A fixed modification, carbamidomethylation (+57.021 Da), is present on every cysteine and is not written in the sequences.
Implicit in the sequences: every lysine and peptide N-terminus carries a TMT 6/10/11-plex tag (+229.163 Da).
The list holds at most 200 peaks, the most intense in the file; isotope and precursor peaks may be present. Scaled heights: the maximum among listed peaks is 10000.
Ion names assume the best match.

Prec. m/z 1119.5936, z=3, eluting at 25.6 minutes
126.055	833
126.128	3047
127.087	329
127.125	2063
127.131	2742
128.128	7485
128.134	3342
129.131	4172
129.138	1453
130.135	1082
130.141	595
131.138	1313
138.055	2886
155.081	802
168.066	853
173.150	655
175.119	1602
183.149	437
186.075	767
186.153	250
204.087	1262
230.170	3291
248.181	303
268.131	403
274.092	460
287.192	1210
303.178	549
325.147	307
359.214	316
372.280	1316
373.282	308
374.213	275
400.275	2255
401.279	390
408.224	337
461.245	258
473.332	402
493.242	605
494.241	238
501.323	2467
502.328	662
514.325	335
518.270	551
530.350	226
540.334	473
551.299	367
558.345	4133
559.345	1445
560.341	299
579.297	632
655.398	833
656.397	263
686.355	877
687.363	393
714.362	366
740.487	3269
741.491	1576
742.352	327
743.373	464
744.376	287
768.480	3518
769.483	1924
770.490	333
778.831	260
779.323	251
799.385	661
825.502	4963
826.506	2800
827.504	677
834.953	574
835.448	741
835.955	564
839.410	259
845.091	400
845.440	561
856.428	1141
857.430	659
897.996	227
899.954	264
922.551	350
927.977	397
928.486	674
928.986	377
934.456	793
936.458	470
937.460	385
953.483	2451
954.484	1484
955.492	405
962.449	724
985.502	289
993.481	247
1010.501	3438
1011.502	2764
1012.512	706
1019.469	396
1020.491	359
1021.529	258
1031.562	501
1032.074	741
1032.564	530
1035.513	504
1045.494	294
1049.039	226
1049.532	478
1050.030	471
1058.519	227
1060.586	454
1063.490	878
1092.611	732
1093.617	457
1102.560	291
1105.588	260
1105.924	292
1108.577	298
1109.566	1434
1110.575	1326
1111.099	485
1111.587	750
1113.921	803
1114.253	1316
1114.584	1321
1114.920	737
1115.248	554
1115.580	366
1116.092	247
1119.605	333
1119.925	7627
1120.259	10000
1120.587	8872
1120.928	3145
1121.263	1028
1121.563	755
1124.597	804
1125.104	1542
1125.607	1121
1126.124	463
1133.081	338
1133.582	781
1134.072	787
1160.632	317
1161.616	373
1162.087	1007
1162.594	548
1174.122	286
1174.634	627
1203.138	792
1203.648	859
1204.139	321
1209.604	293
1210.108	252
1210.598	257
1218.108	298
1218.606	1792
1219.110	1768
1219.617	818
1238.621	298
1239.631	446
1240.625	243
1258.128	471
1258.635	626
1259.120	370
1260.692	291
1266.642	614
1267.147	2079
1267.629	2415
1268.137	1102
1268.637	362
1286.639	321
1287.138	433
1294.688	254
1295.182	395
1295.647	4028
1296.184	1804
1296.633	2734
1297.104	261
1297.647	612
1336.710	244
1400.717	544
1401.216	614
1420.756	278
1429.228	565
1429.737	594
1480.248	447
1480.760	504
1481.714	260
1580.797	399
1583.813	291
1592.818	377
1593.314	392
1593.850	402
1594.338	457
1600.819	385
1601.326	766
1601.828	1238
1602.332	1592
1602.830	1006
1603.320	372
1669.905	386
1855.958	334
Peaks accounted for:
- 175.119: y1 +R
- 303.178: y3 +GA
- 374.213: y4 +A
- 461.245: y5 +S
- 518.270: y6 +G
- 686.355: y8 +PA
- 743.373: y9 +G
- 856.428: y10 +P[+15.9949]
- 953.483: y11 +P
- 1010.501: y12 +G
- 1109.566: y13 +V
- 1238.621: y14 +E
- 1295.647: y15 +G
- 1133.081: y23++
- 1218.108: y25++ +P[+15.9949]G
- 1266.642: y26++ +P
- 287.192: b1 +G
- 400.275: b2 +L
- 501.323: b3 +T
- 558.345: b4 +G
- 655.398: b5 +P
- 768.480: b6 +I
- 825.502: b7 +G
- 922.551: b8 +P
- 1092.611: b10 +P[+15.9949]G
- 1031.562: b18++
- 1124.597: b20++ +GE
- 1174.122: b21++ +V
- 839.410: y10-NH3
- 936.458: y11-NH3
- 993.481: y12-NH3
- 1209.604: y25-NH3++
- 1258.128: y26-NH3++
- 1286.639: y27-NH3++
- 540.334: b4-H2O
- 372.280: a2
- 473.332: a3
- 530.350: a4
- 740.487: a6
- 1113.921: prec-NH3+++
- 127.087: internal-GP-CO
- 155.081: internal-GP
- 268.131: internal-GPP[+15.9949]
- 493.242: internal-PP[+15.9949]GPAG
- 230.170: cleaved tag
- 126.128: tag reporter
- 127.125: tag reporter
- 127.131: tag reporter
- 128.128: tag reporter
- 128.134: tag reporter
- 129.131: tag reporter
- 129.138: tag reporter
- 130.135: tag reporter
- 130.141: tag reporter
- 131.138: tag reporter
- 373.282: a2 isotope
- 401.279: b2 isotope
- 494.241: internal-PP[+15.9949]GPAG isotope
- 502.328: b3 isotope
- 559.345: b4 isotope
- 656.397: b5 isotope
- 687.363: y8 isotope
- 741.491: a6 isotope
- 744.376: y9 isotope
- 769.483: b6 isotope
- 770.490: b6 2nd isotope
- 826.506: b7 isotope
- 827.504: b7 2nd isotope
- 857.430: y10 isotope
- 937.460: y11-NH3 isotope
- 954.484: y11 isotope
- 955.492: y11 2nd isotope
- 1011.502: y12 isotope
- 1012.512: y12 2nd isotope
- 1093.617: b10 isotope
- 1110.575: y13 isotope
- 1111.587: y13 2nd isotope
- 1114.253: prec-NH3+++ isotope
- 1114.584: prec-NH3+++ 2nd isotope
- 1114.920: prec-NH3+++ 3rd isotope
- 1125.104: b20++ isotope
- 1125.607: b20++ 2nd isotope
- 1133.582: y23++ isotope
- 1210.108: y25-NH3++ isotope
- 1239.631: y14 isotope
- 1240.625: y14 2nd isotope
- 1258.635: y26-NH3++ isotope
- 1287.138: y27-NH3++ isotope
Potential peptides: {"GLTGPIGPP[+15.9949]GP[+15.9949]AGANGEKGEVGPP[+15.9949]GPAGSAGAR": "fair"}

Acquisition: The sample was prepared from Homo sapiens. Proteolysis: trypsin. Mass spectrometer: Orbitrap Exploris 480. Fragmentation method: HCD.